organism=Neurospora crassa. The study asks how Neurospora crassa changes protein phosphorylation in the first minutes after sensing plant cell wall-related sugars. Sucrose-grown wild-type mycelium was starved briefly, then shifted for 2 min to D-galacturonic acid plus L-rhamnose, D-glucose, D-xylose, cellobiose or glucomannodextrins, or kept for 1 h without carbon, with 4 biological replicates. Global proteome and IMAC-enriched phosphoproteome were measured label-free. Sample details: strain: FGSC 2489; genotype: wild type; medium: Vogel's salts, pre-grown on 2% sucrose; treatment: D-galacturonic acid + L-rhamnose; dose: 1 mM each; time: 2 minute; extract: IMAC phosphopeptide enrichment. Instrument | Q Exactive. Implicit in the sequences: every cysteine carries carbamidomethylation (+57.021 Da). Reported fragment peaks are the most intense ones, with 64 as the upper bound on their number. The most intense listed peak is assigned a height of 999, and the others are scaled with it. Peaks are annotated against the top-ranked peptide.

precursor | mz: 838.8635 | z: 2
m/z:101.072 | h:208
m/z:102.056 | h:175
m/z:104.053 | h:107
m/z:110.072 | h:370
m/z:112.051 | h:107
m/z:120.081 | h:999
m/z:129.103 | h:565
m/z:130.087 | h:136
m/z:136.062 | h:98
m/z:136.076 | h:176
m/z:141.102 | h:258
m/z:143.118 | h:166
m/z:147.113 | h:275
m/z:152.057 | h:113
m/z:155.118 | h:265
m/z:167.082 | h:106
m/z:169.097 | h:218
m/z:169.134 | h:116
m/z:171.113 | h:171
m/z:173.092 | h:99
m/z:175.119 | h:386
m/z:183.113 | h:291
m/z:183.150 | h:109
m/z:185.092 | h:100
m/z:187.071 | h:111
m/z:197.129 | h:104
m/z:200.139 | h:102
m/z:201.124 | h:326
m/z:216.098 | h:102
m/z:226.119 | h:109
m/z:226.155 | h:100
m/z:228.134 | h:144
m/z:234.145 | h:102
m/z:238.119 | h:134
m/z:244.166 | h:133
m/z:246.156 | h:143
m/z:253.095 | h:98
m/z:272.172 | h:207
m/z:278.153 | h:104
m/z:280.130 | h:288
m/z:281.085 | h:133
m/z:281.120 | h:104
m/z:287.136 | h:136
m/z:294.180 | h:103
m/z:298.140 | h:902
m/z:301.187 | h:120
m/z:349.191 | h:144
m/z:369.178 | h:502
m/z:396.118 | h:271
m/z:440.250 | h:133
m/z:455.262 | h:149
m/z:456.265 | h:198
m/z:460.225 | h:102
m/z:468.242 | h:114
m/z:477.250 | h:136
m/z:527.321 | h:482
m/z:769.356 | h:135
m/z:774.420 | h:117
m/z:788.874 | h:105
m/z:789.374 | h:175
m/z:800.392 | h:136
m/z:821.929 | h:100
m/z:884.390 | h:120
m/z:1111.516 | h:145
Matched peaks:
mz,ion
147.113,y1 +K
278.153,y2 +M
349.191,y3 +A
477.250,y4 +Q
769.356,y6 +YE
884.390,y7 +D
1111.516,y9 +NL
396.118,b3 +S(+79.97)LD
129.103,y1-H2O
130.087,y1-NH3
460.225,y4-NH3
183.113,b2-H3PO4
298.140,b3-H3PO4
369.178,b4-H3PO4
468.242,b5-H3PO4
253.095,a2
101.072,imm Q
102.056,imm E
104.053,imm M
136.076,imm Y
Call: S(+79.97)LDAVNLDYEQAMK
Confidence: 99%
PTMs: phosphorylation on S1 | Error: -2.4 ppm | Explained intensity: 37% | Cleavages seen: 8 of 13 | Neutral mass: 1675.712 Da | Residues the ladder does not order: S1-D3, A4-V5, N6-L7, Y9-E10